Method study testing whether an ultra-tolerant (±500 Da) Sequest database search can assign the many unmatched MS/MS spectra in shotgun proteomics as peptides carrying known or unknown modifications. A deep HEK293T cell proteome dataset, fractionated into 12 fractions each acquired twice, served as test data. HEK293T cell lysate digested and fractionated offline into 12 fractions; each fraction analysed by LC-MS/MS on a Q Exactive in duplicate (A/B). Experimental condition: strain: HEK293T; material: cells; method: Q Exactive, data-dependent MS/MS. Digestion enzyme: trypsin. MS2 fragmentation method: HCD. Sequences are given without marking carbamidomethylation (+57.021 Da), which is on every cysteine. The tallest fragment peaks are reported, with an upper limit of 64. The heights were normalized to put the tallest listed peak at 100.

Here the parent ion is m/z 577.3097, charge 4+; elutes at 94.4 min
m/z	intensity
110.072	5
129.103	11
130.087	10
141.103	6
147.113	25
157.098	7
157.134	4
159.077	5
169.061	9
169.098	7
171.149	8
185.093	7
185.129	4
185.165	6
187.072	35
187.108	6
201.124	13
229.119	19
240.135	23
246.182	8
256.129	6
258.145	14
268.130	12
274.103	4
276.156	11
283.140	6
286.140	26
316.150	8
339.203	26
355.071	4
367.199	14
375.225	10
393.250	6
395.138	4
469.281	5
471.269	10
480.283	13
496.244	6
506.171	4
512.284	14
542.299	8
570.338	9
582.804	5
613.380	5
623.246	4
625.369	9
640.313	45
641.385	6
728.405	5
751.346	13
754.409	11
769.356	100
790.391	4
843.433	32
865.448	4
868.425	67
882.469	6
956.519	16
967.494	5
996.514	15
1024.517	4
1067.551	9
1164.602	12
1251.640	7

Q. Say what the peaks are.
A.
y1 147.113
y2 276.156
y3 375.225
y4 512.284
y5 625.369
y6 754.409
y7 882.469
y8 996.514
y9 1067.551
y10 1164.602
y10^2 582.804
y11 1251.640
b4 471.269
b5 570.338
b7 728.405
b8 843.433
b9 956.519
y1-18 129.103
y1-17 130.087
y2-18 258.145
y7-17 865.448
int. SPA 256.129
int. GEV-18 268.130
int. ASD 274.103
int. PAN 283.140
int. GEV 286.140
int. SDL 316.150
imm. H 110.072

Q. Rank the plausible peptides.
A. RKGEVASDLVSPANQELHVEK - confident

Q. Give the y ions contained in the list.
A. y1, y2, y3, y4, y5, y6, y7, y8, y9, y10 and y11.